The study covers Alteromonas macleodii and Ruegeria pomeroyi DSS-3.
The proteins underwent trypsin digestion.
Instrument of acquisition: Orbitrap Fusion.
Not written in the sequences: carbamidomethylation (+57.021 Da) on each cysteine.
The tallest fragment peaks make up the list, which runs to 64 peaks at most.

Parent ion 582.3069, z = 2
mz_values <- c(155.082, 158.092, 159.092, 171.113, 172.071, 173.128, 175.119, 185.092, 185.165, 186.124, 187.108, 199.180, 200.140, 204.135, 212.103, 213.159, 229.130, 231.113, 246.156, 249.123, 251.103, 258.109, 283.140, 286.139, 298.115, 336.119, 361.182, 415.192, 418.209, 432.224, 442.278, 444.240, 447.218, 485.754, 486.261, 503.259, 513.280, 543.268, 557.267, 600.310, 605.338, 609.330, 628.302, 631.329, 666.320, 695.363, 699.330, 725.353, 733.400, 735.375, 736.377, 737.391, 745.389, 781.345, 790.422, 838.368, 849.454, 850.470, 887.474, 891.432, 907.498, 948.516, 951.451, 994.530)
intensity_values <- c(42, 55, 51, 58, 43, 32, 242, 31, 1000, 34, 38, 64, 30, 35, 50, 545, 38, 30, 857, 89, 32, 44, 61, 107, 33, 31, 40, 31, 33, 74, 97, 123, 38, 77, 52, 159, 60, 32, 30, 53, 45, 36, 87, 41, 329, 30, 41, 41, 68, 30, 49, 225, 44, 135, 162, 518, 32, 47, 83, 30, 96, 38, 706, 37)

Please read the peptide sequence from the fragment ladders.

A neutral mass of 1162.599 Da follows from the precursor at m/z 582.3069 with charge 2+.

For the y series, read from the C-terminus and start from water plus a proton (19.018):
y1 175.119: +156.101 = R
y2 246.156: +71.037 = A
y3 361.182: +115.026 = D
y4 432.224: +71.042 = A
y5 503.259: +71.035 = A
y6 666.320: +163.061 = Y
y7 781.345: +115.025 = D
y8 838.368: +57.023 = G
y9 951.451: +113.083 = L/I
The last y ion falls 212.16 short of MH+, which corresponds to possibly L/I + V

That gives (212.16 Da)LGDYAADAR; these steps do not settle the rest. Read L as L or I.

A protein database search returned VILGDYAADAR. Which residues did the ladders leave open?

212.16: VI, 212.152 by calculation
Peptide mass: 1162.598 Da (calculated).

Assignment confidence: 0.99
Annotated peaks: y1 175.119; y2 246.156; y3 361.182; y4 432.224; y5 503.259; y6 666.320; y7 781.345; y8 838.368; y9 951.451; b2 213.159; y1-NH3 158.092; y2-NH3 229.130; y4-NH3 415.192; a2 185.165; LG internal 171.113; AAD internal 258.109; LGD internal 286.139; GDY internal 336.119
Probable second peptide in the scan: NGSGIAGSFTVR, charge 2, m/z 583.30; its peaks: b2 172.071; b7 557.267; y7 737.391; y9 907.498; y10 994.530